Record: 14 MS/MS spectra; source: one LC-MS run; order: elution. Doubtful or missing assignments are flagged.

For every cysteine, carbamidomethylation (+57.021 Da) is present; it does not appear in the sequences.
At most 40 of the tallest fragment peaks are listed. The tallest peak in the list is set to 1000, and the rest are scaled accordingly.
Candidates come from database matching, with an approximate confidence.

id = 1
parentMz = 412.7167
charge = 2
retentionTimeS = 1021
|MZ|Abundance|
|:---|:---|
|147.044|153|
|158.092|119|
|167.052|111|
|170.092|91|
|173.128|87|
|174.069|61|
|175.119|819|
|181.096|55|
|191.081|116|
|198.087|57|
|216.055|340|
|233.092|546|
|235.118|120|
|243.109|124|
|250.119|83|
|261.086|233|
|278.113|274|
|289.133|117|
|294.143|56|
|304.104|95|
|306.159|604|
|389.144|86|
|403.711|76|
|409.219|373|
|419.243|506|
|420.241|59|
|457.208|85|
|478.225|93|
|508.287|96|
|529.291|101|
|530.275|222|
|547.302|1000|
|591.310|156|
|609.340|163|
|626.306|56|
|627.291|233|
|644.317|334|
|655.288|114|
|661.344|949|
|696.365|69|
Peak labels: y1 +R at 175.119, y3 +SF at 409.219, y4 +V at 508.287, y5 +T at 609.340, y6 +S at 696.365, y1-NH3 at 158.092, b2-H2O at 198.087, prec-H2O^2 at 403.711
Best hit: QSTVSFR
Confidence in the match: confident
Mods: none
Error: +0.0 ppm
Taxon: Bos taurus

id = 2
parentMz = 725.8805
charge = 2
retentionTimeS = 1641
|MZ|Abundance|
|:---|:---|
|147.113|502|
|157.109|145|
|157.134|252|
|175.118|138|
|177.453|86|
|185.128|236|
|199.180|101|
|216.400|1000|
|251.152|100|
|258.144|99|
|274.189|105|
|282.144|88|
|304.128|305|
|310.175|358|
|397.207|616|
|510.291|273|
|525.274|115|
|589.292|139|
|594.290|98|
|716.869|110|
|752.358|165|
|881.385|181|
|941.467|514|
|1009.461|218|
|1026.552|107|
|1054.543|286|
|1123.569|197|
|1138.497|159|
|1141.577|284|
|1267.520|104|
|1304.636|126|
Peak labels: y1 +K at 147.113, y2 +Y at 310.175, y3 +S at 397.207, y4 +I at 510.291, b8 at 941.467, b9 +I at 1054.543, b10 +S at 1141.577, b11 +Y at 1304.636, b10-H2O at 1123.569, a9 at 1026.552, prec-H2O^2 at 716.869
Best hit: RQVLEGEEISYK
Confidence in the match: probable
Mods: none
Error: +0.1 ppm
Taxon: Bos taurus
Likely co-fragmented peptide: ALEEGAEYGEEVR, 2+, precursor 726.34. Ions: y1 at 175.118, b2 at 185.128, y2 at 274.189, y5 at 589.292, y6 at 752.358, y9 at 1009.461, y10 at 1138.497

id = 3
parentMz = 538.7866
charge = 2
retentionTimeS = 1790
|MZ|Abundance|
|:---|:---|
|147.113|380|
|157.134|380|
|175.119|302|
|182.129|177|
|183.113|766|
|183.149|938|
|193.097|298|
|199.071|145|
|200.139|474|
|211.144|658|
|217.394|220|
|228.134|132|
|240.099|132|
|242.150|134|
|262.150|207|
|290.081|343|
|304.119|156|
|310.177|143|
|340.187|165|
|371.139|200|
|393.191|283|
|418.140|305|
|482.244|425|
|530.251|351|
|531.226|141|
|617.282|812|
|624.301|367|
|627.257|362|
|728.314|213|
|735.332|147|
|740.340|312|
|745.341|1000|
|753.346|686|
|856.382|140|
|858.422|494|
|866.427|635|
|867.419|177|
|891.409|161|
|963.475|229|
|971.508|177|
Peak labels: y1 +K at 147.113, y6 at 624.301, y7 +E at 753.346, y8 +L at 866.427, y9 +P at 963.475, y9^2 at 482.244, b2 +LP at 211.144, y7-H2O at 735.332, a2 at 183.149, internal PLE at 340.187
Best hit: LPLEGSTMTK
Confidence in the match: confident
Mods: none
Error: +0.3 ppm
Taxon: Bos taurus

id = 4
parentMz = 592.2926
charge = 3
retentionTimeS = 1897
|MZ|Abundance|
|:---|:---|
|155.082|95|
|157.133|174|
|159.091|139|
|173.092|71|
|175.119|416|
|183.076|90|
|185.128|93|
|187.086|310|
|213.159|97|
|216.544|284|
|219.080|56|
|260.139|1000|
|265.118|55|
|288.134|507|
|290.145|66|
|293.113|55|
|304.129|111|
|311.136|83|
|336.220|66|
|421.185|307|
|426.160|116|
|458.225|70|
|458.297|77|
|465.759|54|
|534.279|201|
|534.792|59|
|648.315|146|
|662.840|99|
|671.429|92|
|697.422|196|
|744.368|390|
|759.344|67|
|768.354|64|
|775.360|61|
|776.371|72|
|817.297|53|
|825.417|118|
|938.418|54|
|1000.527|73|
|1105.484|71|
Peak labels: y1 +R at 175.119, y5 at 671.429, y5^2 at 336.220, y8^2 +GSD at 465.759, y11^2 +EQH at 662.840, y12^2 +Y at 744.368, b2 +TW at 288.134, a2 at 260.139, internal YE-CO at 265.118, internal YE at 293.113, imm. W at 159.091
Best hit: TWYEQHGSDLNLRR
Confidence in the match: probable
Mods: none
Error: +0.7 ppm
Taxon: Bos taurus

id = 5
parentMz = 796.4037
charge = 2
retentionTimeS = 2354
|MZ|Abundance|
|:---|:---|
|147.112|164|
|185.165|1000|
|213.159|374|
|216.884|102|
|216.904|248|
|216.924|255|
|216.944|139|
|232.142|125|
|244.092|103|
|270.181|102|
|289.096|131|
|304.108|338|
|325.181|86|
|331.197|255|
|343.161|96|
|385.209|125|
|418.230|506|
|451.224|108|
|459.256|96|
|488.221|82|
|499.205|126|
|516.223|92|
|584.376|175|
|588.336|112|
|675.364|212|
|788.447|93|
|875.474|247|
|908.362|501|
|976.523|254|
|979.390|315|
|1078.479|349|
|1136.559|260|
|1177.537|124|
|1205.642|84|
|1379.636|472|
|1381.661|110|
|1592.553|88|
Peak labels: y1 +K at 147.112, y3 +PS at 331.197, y4 +S at 418.230, y6 +AV at 588.336, y7 +S at 675.364, y8 +L at 788.447, y9 +S at 875.474, y10 +T at 976.523, y11 +C at 1136.559, y14 +GDA at 1379.636, b2 +LV at 213.159, b3 +G at 270.181, b4 +D at 385.209, a2 at 185.165, internal GDA at 244.092, internal VGDA at 343.161
Best hit: LVGDACTSLSAVSPSK
Confidence in the match: confident
Mods: only the fixed ones
Error: +0.3 ppm
Taxon: Bos taurus

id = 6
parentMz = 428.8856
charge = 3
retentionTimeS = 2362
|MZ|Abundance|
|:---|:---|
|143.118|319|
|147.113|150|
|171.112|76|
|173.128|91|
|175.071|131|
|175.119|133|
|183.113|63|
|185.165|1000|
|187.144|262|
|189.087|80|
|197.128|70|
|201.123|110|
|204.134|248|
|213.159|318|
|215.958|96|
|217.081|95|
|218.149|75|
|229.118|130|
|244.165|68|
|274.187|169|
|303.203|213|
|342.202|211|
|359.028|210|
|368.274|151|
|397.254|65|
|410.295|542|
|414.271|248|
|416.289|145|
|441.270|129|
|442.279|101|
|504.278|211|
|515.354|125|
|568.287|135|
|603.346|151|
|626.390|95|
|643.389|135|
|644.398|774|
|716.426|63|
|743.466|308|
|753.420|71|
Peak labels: y1 +K at 147.113, y3 +HL at 397.254, y6 +EVQ at 753.420, a2 at 175.071
Best hit: DSLSEEVQHLK
Confidence in the match: probable
Mods: none
Error: -0.6 ppm
Taxon: Bos taurus
Likely co-fragmented peptide: IVEVLVGK, 2+, precursor 428.78. Ions: y2 at 204.134, b2 at 213.159, y3 at 303.203, b3 at 342.202, y4 at 416.289, b4 at 441.270, y5 at 515.354, y6 at 644.398, y7 at 743.466

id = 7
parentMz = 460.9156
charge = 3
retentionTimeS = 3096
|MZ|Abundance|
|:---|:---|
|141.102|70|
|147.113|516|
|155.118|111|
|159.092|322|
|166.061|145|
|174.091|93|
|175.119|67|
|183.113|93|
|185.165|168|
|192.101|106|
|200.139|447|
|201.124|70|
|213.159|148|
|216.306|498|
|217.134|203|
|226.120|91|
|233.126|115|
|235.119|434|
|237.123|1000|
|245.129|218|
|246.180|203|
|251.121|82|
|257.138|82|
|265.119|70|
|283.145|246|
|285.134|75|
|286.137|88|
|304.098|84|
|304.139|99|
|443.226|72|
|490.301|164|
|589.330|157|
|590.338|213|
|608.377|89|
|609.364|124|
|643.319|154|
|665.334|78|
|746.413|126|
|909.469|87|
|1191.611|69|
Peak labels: y1 +K at 147.113, y2 +V at 246.180, y5 +YVT at 609.364, y6 +H at 746.413, y7 +Y at 909.469, a2 at 200.139
Best hit: NIFPYHYVTVK
Confidence in the match: confident
Mods: none
Error: +0.9 ppm
Taxon: Bos taurus

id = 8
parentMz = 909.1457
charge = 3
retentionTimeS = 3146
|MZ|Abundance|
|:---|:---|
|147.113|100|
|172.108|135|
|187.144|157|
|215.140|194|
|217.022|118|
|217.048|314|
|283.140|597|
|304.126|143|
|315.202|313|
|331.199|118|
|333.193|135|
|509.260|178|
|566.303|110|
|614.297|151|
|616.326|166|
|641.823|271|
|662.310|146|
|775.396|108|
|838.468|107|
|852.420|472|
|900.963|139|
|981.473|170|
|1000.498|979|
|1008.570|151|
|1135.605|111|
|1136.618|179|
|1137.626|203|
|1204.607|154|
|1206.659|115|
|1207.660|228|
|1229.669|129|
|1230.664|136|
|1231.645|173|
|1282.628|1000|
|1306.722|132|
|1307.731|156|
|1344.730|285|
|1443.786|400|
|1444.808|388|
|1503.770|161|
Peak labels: y5 at 662.310, y6 +L at 775.396, y8 +PQ at 1000.498, y11 +PGQ at 1282.628, y11^2 at 641.823, b2 +IT at 215.140, b11 at 1231.645, b11^2 at 616.326, b12 +L at 1344.730, b13 +V at 1443.786, a2 at 187.144, internal PGQ at 283.140
Best hit: ITPVVQQHQEALVPGQPQLNVCNR
Confidence in the match: probable
Mods: only the fixed ones
Error: +0.8 ppm
Taxon: Bos taurus

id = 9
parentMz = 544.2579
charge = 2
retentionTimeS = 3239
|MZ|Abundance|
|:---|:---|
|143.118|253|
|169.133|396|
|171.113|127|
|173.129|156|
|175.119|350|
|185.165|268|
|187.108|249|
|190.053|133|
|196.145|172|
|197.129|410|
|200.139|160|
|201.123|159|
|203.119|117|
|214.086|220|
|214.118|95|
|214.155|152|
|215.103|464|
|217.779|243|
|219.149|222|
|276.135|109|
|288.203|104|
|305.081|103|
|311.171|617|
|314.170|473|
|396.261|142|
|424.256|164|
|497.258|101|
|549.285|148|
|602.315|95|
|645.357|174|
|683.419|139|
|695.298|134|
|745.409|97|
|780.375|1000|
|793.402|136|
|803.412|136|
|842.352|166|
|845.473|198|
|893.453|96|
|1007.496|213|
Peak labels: y1 +R at 175.119, y4 +LCT at 549.285, y6 +MI at 793.402
Best hit: FM[+15.9949]MILCTR
Confidence in the match: likely
Alternatives: FMM[+15.9949]ILCTR - unlikely
These differ only in where the modification sits.
Taxon: Bos taurus
Likely co-fragmented peptide: VDVIPVNLPGEHGQR, 3+, precursor 543.96. Ions: b2 at 215.103, b3 at 314.170, y4 at 497.258, y7 at 780.375, y8 at 893.453, y9 at 1007.496

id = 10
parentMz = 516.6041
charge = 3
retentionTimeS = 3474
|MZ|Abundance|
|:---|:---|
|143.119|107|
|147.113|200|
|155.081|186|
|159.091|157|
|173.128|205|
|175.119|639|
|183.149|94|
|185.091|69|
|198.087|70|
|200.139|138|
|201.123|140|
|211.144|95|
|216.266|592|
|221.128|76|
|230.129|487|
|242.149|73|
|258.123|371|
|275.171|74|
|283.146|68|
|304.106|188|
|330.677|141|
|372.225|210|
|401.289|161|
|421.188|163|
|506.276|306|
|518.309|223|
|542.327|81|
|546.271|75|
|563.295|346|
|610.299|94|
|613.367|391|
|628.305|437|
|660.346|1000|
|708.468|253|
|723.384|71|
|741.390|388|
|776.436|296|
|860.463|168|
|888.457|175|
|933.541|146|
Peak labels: y1 +R at 175.119, y4 +PSF at 506.276, y5 +G at 563.295, y6 +P at 660.346, y6^2 at 330.677, b6 at 628.305, b7 +I at 741.390, b8 +F at 888.457, y5-NH3 at 546.271, b6-H2O at 610.299, b7-H2O at 723.384, a8 at 860.463, internal PG at 155.081, internal PS at 185.091
Best hit: EGLRGDIFPGPSFR
Confidence in the match: probable
Mods: none
Error: +0.8 ppm
Taxon: Bos taurus

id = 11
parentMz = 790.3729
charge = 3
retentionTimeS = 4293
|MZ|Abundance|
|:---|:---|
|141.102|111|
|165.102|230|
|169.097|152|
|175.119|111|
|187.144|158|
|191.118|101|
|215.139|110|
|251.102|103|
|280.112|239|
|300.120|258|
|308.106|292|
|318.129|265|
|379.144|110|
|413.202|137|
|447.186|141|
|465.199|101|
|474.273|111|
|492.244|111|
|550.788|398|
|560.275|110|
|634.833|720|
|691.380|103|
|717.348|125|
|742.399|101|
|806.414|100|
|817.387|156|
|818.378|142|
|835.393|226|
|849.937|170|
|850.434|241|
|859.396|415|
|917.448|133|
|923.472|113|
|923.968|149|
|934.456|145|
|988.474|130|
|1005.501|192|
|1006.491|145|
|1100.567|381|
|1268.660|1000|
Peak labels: y1 +R at 175.119, y7 at 859.396
Best hit: NFASVQGVSLESGSFPSYSSYR
Confidence in the match: possible

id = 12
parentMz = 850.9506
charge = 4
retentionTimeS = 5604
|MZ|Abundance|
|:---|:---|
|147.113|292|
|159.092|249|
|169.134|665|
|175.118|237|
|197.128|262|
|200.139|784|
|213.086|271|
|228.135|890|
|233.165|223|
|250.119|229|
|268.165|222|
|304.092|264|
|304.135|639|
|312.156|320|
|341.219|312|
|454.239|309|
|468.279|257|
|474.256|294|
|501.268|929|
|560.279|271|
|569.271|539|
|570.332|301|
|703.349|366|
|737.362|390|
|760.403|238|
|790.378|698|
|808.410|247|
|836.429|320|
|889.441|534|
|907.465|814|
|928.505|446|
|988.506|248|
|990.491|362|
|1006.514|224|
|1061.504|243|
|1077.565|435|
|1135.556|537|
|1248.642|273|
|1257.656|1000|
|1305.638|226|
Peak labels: y1 +K at 147.113, y4 +PQE at 501.268, y6 +AM at 703.349, y7 +S at 790.378, y8 +V at 889.441, y9 +T at 990.491, y12 +PVA at 1257.656, b2 +DP at 213.086, b3 +V at 312.156, b5 +WA at 569.271, b7 +PA at 737.362, b8 +V at 836.429, b9 +A at 907.465, b11 +VA at 1077.565, internal PV-CO at 169.134, internal PV at 197.128, internal VQ-CO at 200.139, internal VQ at 228.135, internal PAV at 268.165, internal AVAV at 341.219, internal PVVTA at 468.279, imm. W at 159.092
Best hit: DPVWAPAVAVAPTSVQSPVVTAPVATVSAMPQEK
Confidence in the match: probable
Mods: none
Error: -0.5 ppm
Taxon: Bos taurus

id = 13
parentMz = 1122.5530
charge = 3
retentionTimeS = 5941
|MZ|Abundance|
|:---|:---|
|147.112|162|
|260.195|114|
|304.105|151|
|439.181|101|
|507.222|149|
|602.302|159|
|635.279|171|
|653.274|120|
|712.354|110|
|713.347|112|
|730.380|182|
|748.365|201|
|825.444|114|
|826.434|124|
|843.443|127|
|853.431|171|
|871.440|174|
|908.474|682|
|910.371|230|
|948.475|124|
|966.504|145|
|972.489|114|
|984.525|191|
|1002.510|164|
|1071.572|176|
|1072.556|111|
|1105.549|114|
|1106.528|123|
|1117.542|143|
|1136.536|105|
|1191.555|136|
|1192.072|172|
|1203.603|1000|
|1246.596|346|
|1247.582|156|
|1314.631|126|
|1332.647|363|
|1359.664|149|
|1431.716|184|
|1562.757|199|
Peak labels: y1 +K at 147.112, y2 +L at 260.195, y8 at 1002.510, y9 +D at 1117.542, y10 +E at 1246.596, y11 +I at 1359.664, y16^2 at 972.489, y20^2 at 1191.555, b8 at 871.440, b9 +L at 984.525, b8-H2O at 853.431, b9-H2O at 966.504, a8 at 843.443, internal PPED at 439.181, internal PPEDVD at 653.274
Best hit: LTIIGEEDLPPEDVDQELIEDGQWEEILK
Confidence in the match: probable
Mods: none
Error: -2.3 ppm
Taxon: Bos taurus

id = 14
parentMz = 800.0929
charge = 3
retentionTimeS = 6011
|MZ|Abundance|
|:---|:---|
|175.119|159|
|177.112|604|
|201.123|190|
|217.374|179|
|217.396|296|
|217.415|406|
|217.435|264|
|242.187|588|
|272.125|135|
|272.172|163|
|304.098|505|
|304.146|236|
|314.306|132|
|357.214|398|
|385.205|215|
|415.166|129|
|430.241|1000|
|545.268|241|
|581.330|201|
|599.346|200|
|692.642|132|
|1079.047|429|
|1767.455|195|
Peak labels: y1 +R at 175.119, y2 +P at 272.172, y4 +GT at 430.241, y5 +D at 545.268, y19^2 at 1079.047, b2 +LK at 242.187, b3 +D at 357.214, b5 +LE at 599.346, b5-H2O at 581.330
Best hit: LKDLEEGILALMRELEDGTPR
Confidence in the match: probable
Mods: none
Error: -0.2 ppm

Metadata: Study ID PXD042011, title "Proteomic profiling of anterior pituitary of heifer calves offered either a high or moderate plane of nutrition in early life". Biological source: Bos taurus. Sample conditions: material: anterior pituitary; time: 21 weeks of age. Peptides were produced with trypsin as the protease. Peptides were fragmented with HCD and the spectra were recorded on Q Exactive HF.